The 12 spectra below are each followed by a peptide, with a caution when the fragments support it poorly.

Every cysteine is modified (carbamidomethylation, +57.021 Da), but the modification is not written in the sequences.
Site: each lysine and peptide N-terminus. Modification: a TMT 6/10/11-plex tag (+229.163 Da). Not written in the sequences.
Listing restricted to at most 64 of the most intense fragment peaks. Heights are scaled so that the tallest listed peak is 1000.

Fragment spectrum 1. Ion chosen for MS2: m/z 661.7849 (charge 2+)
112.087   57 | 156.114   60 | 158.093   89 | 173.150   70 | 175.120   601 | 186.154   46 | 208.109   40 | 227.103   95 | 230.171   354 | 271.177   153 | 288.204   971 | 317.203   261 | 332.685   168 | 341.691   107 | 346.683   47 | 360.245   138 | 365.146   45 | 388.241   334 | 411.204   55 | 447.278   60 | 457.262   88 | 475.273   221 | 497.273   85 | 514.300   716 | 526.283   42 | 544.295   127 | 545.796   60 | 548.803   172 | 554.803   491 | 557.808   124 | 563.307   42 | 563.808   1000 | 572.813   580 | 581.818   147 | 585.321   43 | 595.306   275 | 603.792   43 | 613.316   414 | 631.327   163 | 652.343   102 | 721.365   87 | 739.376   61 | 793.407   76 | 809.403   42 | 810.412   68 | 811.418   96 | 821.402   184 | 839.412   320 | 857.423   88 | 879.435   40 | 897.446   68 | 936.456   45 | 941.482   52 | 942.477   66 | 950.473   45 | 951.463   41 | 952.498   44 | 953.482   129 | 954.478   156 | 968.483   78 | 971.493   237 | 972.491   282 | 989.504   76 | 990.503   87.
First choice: SASS(ph)S(ph)PEIR 85% or SAS(ph)SS(ph)PEIR 15%
Monoisotopic mass: 1321.5519 Da
Error: +2.5 ppm
Explained intensity: 38%
Organism: Mus musculus
Ion assignments (best match): 175.120 -> y(1) | 288.204 -> y(2) | 514.300 -> y(4) | 317.203 -> b(1) | 388.241 -> b(2) | 475.273 -> b(3) | 158.093 -> y(1)-NH3 | 271.177 -> y(2)-NH3 | 497.273 -> y(4)-NH3 | 457.262 -> b(3)-H2O | 544.295 -> b(4)-H3PO4 | 360.245 -> a(2) | 447.278 -> a(3) | 112.087 -> imm. R-NH3 | 230.171 -> whole tag

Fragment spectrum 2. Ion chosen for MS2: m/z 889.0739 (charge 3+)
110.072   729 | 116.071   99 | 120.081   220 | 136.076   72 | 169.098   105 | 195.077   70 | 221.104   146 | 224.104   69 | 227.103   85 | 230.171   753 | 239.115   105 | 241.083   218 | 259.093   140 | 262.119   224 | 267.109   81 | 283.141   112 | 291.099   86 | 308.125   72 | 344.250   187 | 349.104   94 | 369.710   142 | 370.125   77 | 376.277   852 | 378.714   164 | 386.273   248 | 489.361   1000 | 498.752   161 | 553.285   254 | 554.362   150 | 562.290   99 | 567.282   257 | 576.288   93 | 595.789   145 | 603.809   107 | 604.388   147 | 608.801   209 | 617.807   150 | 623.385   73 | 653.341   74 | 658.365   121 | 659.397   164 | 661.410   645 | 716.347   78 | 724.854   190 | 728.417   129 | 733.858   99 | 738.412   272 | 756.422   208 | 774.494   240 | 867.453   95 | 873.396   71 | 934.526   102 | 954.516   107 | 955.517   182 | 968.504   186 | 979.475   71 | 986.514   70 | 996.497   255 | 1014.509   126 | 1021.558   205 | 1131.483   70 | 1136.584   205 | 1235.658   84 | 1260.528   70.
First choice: RVS(ph)SDEEHT(ph)VDSCIGDIK 50% or RVSS(ph)DEEHT(ph)VDSCIGDIK 45%
Organism: Mus musculus
Ion assignments (best match): 376.277 -> y(1) | 489.361 -> y(2) | 604.388 -> y(3) | 661.410 -> y(4) | 774.494 -> y(5) | 934.526 -> y(6) | 1021.558 -> y(7) | 1136.584 -> y(8) | 1235.658 -> y(9) | 386.273 -> b(1) | 554.362 -> b(3)-H3PO4 | 756.422 -> b(5)-H3PO4 | 378.714 -> b(5)-H3PO4^2 | 1014.509 -> b(7)-H3PO4 | 576.288 -> b(8)-H3PO4^2 | 239.115 -> int(EH-CO) | 241.083 -> int(EE-H2O) | 259.093 -> int(EE) | 267.109 -> int(EH) | 110.072 -> imm. H | 230.171 -> whole tag

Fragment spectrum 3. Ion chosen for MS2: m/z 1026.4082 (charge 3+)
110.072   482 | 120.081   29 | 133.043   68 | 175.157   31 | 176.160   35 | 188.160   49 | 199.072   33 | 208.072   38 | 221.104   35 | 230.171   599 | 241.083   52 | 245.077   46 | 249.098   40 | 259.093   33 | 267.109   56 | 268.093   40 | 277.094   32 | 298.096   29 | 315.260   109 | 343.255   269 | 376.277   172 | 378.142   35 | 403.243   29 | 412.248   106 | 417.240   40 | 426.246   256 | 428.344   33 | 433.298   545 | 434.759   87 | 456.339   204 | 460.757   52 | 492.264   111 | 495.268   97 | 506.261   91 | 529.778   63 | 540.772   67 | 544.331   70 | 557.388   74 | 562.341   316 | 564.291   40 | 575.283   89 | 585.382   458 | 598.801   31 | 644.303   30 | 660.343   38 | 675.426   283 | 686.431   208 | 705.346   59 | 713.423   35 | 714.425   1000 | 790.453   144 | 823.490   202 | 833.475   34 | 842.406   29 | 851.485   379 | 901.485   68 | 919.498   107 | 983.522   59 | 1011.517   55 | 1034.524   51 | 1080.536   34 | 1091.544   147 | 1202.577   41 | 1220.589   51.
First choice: LLEEHCS(ph)S(ph)SS(ph)EEEGDEDLEGK 30% or LLEEHCS(ph)SS(ph)S(ph)EEEGDEDLEGK 30% or LLEEHCS(ph)S(ph)S(ph)SEEEGDEDLEGK 30%
Ion assignments (best match): 376.277 -> y(1) | 433.298 -> y(2) | 562.341 -> y(3) | 675.426 -> y(4) | 790.453 -> y(5) | 919.498 -> y(6) | 1034.524 -> y(7) | 1091.544 -> y(8) | 1220.589 -> y(9) | 343.255 -> b(1) | 456.339 -> b(2) | 585.382 -> b(3) | 714.425 -> b(4) | 851.485 -> b(5) | 426.246 -> b(5)^2 | 1011.517 -> b(6) | 506.261 -> b(6)^2 | 544.331 -> y(3)-H2O | 901.485 -> y(6)-H2O | 1202.577 -> y(9)-H2O | 833.475 -> b(5)-H2O | 417.240 -> b(5)-H2O^2 | 1080.536 -> b(7)-H3PO4 | 540.772 -> b(7)-H3PO4^2 | 315.260 -> a(1) | 428.344 -> a(2) | 557.388 -> a(3) | 686.431 -> a(4) | 823.490 -> a(5) | 983.522 -> a(6) | 241.083 -> int(EE-H2O) | 245.077 -> int(DE) | 249.098 -> int(EH-H2O) | 259.093 -> int(EE) | 267.109 -> int(EH) | 298.096 -> int(HC) | 110.072 -> imm. H | 133.043 -> imm. C(cam) | 230.171 -> whole tag

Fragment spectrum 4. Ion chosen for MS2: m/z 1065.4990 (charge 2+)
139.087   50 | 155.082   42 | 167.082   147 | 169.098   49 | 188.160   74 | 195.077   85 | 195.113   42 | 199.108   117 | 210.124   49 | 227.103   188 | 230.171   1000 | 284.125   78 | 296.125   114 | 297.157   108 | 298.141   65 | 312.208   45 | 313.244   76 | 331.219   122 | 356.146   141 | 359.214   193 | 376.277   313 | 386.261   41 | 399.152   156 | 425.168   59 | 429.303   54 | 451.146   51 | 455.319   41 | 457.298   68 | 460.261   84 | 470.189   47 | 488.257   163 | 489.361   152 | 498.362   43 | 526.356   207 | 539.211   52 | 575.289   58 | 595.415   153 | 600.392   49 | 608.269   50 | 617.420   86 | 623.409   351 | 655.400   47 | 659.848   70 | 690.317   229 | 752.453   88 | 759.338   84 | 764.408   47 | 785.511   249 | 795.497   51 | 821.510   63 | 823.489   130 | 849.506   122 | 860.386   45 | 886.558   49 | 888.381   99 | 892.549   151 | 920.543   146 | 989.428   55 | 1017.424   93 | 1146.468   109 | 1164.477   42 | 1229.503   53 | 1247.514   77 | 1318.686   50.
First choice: EESDS(ph)EEETPAQIK 90% or EESDSEEET(ph)PAQIK 10%
Monoisotopic mass: 2128.9819 Da
Error: +0.7 ppm
Explained intensity: 46%
Organism: Mus musculus
Ion assignments (best match): 376.277 -> y(1) | 489.361 -> y(2) | 617.420 -> y(3) | 785.511 -> y(5) | 886.558 -> y(6) | 359.214 -> b(1) | 488.257 -> b(2) | 575.289 -> b(3) | 690.317 -> b(4) | 600.392 -> y(3)-NH3 | 759.338 -> b(5)-H3PO4 | 888.381 -> b(6)-H3PO4 | 1017.424 -> b(7)-H3PO4 | 1146.468 -> b(8)-H3PO4 | 1247.514 -> b(9)-H3PO4 | 331.219 -> a(1) | 460.261 -> a(2) | 297.157 -> int(PAQ) | 230.171 -> whole tag

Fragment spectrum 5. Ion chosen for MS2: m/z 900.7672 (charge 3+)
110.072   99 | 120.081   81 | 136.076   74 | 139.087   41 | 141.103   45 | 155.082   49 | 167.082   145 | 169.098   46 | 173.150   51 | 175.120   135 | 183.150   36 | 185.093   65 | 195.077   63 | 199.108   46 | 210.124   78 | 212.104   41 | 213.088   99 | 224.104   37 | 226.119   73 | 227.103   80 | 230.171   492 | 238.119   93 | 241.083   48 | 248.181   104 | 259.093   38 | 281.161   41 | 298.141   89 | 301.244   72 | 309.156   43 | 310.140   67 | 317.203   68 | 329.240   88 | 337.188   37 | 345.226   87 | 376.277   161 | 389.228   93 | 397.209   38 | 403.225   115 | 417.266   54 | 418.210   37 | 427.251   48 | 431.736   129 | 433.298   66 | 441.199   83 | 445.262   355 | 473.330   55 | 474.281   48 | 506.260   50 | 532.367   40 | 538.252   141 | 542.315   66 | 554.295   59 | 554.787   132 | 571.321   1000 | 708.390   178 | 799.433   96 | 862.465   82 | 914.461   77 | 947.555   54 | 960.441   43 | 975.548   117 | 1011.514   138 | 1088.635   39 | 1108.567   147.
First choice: SQPPS(ph)PGLIAS(ph)PAPPDLDPEAVR 99%
Monoisotopic mass: 2699.2812 Da
Error: -0.5 ppm
Explained intensity: 68%
Organism: Mus musculus
Ion assignments: 175.120 -> y(1) | 345.226 -> y(3) | 571.321 -> y(5) | 799.433 -> y(7) | 914.461 -> y(8) | 1011.514 -> y(9) | 506.260 -> y(9)^2 | 1108.567 -> y(10) | 554.787 -> y(10)^2 | 317.203 -> b(1) | 445.262 -> b(2) | 542.315 -> b(3) | 960.441 -> b(7) | 554.295 -> y(5)-NH3 | 427.251 -> b(2)-H2O | 708.390 -> b(5)-H3PO4 | 862.465 -> b(7)-H3PO4 | 975.548 -> b(8)-H3PO4 | 1088.635 -> b(9)-H3PO4 | 417.266 -> a(2) | 141.103 -> int(PA-CO) | 155.082 -> int(PG) | 169.098 -> int(PA) | 185.093 -> int(PD-CO) | 199.108 -> int(PE-CO) | 213.088 -> int(PD) | 226.119 -> int(QP) | 227.103 -> int(PE) | 298.141 -> int(PEA) | 310.140 -> int(PPD) | 397.209 -> int(PEAV) | 441.199 -> int(PDLD) | 538.252 -> int(PPDLD) | 230.171 -> whole tag

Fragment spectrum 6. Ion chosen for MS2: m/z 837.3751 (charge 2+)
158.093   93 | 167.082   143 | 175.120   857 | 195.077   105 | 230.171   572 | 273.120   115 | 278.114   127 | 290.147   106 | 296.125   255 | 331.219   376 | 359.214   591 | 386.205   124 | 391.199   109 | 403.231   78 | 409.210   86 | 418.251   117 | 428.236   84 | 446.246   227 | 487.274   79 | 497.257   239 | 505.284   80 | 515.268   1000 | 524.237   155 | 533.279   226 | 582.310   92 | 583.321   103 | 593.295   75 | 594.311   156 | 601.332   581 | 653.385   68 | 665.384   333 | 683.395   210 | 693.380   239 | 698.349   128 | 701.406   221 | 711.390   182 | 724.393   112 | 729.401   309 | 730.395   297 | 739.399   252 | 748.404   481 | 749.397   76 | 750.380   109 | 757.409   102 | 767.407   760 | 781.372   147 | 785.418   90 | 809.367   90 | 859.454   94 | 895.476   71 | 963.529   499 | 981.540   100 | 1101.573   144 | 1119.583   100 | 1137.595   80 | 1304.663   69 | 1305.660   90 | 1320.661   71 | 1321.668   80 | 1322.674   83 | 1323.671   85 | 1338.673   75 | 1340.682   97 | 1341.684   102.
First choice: ESS(ph)PVPS(ph)PTLDR 95%
Monoisotopic mass: 1672.7313 Da
Error: +2.6 ppm
Explained intensity: 52%
Organism: Mus musculus
Ion assignments: 175.120 -> y(1) | 290.147 -> y(2) | 403.231 -> y(3) | 601.332 -> y(5) | 359.214 -> b(1) | 446.246 -> b(2) | 809.367 -> b(5) | 158.093 -> y(1)-NH3 | 273.120 -> y(2)-NH3 | 386.205 -> y(3)-NH3 | 583.321 -> y(5)-H2O | 767.407 -> y(7)-H3PO4 | 963.529 -> y(9)-H3PO4 | 428.236 -> b(2)-H2O | 515.268 -> b(3)-H3PO4 | 711.390 -> b(5)-H3PO4 | 331.219 -> a(1) | 418.251 -> a(2) | 781.372 -> a(5) | 230.171 -> whole tag

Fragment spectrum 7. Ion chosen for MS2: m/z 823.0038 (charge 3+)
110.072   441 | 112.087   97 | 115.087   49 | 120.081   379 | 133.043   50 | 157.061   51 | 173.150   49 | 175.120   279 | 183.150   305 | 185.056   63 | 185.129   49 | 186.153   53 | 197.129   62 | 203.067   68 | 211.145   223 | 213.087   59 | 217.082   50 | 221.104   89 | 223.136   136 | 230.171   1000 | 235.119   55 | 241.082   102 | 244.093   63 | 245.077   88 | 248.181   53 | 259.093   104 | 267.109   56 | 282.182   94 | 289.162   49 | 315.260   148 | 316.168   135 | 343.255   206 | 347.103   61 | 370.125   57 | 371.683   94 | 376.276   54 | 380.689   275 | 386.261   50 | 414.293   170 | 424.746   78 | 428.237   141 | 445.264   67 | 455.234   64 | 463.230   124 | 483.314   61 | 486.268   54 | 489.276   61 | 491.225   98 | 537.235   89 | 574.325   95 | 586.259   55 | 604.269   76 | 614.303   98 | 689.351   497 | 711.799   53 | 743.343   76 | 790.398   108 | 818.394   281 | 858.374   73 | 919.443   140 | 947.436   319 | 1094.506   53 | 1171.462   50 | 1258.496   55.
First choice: IACDEEFSDS(ph)EDEGEGGRR 90% or IACDEEFS(ph)DSEDEGEGGRR 5%
Monoisotopic mass: 2465.9845 Da
Error: +2.0 ppm
Explained intensity: 68%
Organism: Mus musculus
Ion assignments (best match): 175.120 -> y(1) | 445.264 -> y(4) | 223.136 -> y(4)^2 | 316.168 -> y(6)^2 | 380.689 -> y(7)^2 | 343.255 -> b(1) | 414.293 -> b(2) | 574.325 -> b(3) | 689.351 -> b(4) | 818.394 -> b(5) | 947.436 -> b(6) | 1094.506 -> b(7) | 428.237 -> y(4)-NH3 | 614.303 -> y(6)-NH3 | 743.343 -> y(7)-NH3 | 371.683 -> y(7)-H2O^2 | 858.374 -> y(8)-NH3 | 537.235 -> y(10)-H3PO4^2 | 711.799 -> y(13)-H3PO4^2 | 315.260 -> a(1) | 790.398 -> a(5) | 919.443 -> a(6) | 185.056 -> int(SD-H2O) | 203.067 -> int(SD) | 217.082 -> int(DE-CO) | 241.082 -> int(EE-H2O) | 244.093 -> int(GEG) | 245.077 -> int(DE) | 259.093 -> int(EE) | 347.103 -> int(ACD) | 112.087 -> imm. R-NH3 | 120.081 -> imm. F | 133.043 -> imm. C(cam) | 230.171 -> whole tag

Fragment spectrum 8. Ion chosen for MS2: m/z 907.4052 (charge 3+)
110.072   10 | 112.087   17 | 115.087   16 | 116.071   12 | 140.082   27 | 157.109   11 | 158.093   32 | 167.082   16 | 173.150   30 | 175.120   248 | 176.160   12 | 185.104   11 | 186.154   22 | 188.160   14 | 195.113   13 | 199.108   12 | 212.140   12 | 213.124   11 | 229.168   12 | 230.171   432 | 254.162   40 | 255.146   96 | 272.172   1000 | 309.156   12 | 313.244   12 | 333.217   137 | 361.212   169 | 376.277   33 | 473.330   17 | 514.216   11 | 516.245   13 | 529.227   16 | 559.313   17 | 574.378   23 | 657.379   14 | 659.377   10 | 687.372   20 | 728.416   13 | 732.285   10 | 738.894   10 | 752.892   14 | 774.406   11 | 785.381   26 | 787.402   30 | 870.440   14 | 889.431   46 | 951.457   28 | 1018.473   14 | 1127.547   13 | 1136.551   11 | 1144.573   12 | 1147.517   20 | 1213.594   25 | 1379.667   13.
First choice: MPTQSDEEKS(ph)PS(ph)PTAEDPR 98%
Monoisotopic mass: 2719.1855 Da
Error: +3.0 ppm
Explained intensity: 85%
Organism: Mus musculus
Ion assignments: 175.120 -> y(1) | 272.172 -> y(2) | 516.245 -> y(4) | 785.381 -> y(7) | 361.212 -> b(1) | 559.313 -> b(3) | 687.372 -> b(4) | 774.406 -> b(5) | 889.431 -> b(6) | 1018.473 -> b(7) | 1147.517 -> b(8) | 752.892 -> b(9)^2 | 157.109 -> y(1)-H2O | 158.093 -> y(1)-NH3 | 254.162 -> y(2)-H2O | 255.146 -> y(2)-NH3 | 951.457 -> y(9)-H3PO4 | 787.402 -> b(10)-H3PO4^2 | 333.217 -> a(1) | 659.377 -> a(4) | 199.108 -> int(PT) | 514.216 -> int(PTAED) | 529.227 -> int(PTQSD) | 112.087 -> imm. R-NH3 | 230.171 -> whole tag

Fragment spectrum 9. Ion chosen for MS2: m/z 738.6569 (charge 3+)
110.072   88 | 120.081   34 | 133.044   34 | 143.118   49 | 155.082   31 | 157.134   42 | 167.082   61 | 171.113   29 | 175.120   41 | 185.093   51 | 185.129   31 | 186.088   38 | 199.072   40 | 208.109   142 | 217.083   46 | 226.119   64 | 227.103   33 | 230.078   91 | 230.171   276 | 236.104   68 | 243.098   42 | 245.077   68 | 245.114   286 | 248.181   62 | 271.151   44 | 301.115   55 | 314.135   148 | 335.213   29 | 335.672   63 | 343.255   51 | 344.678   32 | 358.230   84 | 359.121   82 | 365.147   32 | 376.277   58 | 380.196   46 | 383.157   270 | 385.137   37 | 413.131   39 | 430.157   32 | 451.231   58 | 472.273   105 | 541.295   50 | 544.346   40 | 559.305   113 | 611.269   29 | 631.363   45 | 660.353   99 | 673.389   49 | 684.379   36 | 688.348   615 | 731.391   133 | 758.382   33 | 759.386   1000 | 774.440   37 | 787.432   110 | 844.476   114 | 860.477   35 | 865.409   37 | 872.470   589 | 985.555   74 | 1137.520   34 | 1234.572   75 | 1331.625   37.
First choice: QNSEALIANDELDCS(ph)PE 99%
Monoisotopic mass: 2212.9398 Da
Error: +4.1 ppm
Explained intensity: 67%
Organism: Mus musculus
Ion assignments: 245.114 -> y(2) | 358.230 -> b(1) | 472.273 -> b(2) | 559.305 -> b(3) | 688.348 -> b(4) | 759.386 -> b(5) | 872.470 -> b(6) | 985.555 -> b(7) | 227.103 -> y(2)-H2O | 314.135 -> y(3)-H3PO4 | 541.295 -> b(3)-H2O | 660.353 -> a(4) | 731.391 -> a(5) | 844.476 -> a(6) | 157.134 -> int(AL-CO) | 185.129 -> int(AL) | 186.088 -> int(AN) | 199.072 -> int(SE-H2O) | 217.083 -> int(SE) | 230.078 -> int(ND) | 245.077 -> int(DE) | 301.115 -> int(AND) | 359.121 -> int(NDE) | 430.157 -> int(ANDE) | 133.044 -> imm. C(cam) | 230.171 -> whole tag

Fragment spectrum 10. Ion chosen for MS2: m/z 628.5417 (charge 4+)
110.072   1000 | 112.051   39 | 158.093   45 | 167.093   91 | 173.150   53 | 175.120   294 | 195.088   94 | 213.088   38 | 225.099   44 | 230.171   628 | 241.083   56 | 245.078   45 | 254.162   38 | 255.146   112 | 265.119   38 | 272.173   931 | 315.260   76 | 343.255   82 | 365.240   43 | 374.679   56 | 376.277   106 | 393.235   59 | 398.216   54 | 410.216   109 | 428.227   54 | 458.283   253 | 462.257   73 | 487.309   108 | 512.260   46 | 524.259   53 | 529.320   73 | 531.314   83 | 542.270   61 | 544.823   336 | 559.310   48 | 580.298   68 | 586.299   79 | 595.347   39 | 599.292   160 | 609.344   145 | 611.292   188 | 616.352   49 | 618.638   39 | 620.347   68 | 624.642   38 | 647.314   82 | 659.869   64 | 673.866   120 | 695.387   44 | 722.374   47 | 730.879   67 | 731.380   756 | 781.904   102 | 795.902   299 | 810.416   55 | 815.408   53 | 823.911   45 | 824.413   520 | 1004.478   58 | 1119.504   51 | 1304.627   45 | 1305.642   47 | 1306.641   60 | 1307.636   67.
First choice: not identified

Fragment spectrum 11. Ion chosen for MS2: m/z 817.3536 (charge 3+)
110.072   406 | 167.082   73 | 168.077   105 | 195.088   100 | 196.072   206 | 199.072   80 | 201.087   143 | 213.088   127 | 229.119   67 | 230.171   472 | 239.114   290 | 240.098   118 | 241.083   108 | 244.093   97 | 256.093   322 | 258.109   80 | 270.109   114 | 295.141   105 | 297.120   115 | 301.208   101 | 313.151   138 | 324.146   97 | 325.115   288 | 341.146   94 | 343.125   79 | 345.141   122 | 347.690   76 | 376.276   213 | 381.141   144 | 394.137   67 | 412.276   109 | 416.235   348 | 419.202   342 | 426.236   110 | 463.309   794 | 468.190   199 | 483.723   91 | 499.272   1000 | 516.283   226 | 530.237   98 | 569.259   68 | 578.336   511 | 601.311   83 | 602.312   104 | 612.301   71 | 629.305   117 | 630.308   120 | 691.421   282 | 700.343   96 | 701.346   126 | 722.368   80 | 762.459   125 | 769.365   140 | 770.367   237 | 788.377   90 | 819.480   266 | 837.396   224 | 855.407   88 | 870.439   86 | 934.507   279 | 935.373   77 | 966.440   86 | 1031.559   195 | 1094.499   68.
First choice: ADT(ph)PS(ph)GDEQEPN(deam)GALDSK 90%
Monoisotopic mass: 2449.0341 Da
Error: +2.0 ppm
Explained intensity: 47%
Organism: Mus musculus
Ion assignments: 376.276 -> y(1) | 463.309 -> y(2) | 578.336 -> y(3) | 691.421 -> y(4) | 762.459 -> y(5) | 819.480 -> y(6) | 934.507 -> y(7) | 1031.559 -> y(8) | 516.283 -> y(8)^2 | 301.208 -> b(1) | 416.235 -> b(2) | 700.343 -> y(11)-H2O^2 | 499.272 -> b(3)-H3PO4 | 935.373 -> b(7)-H3PO4 | 569.259 -> a(3) | 244.093 -> int(N(deam)GA) | 270.109 -> int(PN(deam)G) | 341.146 -> int(PN(deam)GA) | 230.171 -> whole tag

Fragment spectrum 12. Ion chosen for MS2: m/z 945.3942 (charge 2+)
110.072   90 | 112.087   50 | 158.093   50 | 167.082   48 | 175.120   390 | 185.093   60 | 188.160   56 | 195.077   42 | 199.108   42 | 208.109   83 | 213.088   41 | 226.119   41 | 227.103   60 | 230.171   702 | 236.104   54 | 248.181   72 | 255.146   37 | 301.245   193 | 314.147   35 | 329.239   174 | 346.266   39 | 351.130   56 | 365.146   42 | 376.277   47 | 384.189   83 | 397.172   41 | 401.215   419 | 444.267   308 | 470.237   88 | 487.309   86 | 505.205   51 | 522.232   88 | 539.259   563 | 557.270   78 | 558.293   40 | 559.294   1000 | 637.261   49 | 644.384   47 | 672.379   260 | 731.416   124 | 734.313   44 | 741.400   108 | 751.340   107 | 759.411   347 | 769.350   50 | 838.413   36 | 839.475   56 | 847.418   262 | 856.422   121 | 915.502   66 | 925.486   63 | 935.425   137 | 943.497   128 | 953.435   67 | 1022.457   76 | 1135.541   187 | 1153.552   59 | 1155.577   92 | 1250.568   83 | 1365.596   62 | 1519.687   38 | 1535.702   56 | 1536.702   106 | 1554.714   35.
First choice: VDDLSPS(ph)PDSS(ph)PER 60% or VDDLS(ph)PSPDSS(ph)PER 25% or VDDLSPSPDS(ph)S(ph)PER 10%
Organism: Mus musculus
Ion assignments (best match): 175.120 -> y(1) | 401.215 -> y(3) | 329.239 -> b(1) | 444.267 -> b(2) | 559.294 -> b(3) | 672.379 -> b(4) | 759.411 -> b(5) | 158.093 -> y(1)-NH3 | 384.189 -> y(3)-NH3 | 470.237 -> y(4)-H3PO4 | 557.270 -> y(5)-H3PO4 | 769.350 -> y(7)-H3PO4 | 741.400 -> b(5)-H2O | 925.486 -> b(7)-H3PO4 | 301.245 -> a(1) | 644.384 -> a(4) | 731.416 -> a(5) | 167.082 -> int(SP-H2O) | 185.093 -> int(SP) | 199.108 -> int(PE-CO) | 213.088 -> int(PD) | 227.103 -> int(PE) | 112.087 -> imm. R-NH3 | 230.171 -> whole tag

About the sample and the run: Organism: Mus musculus.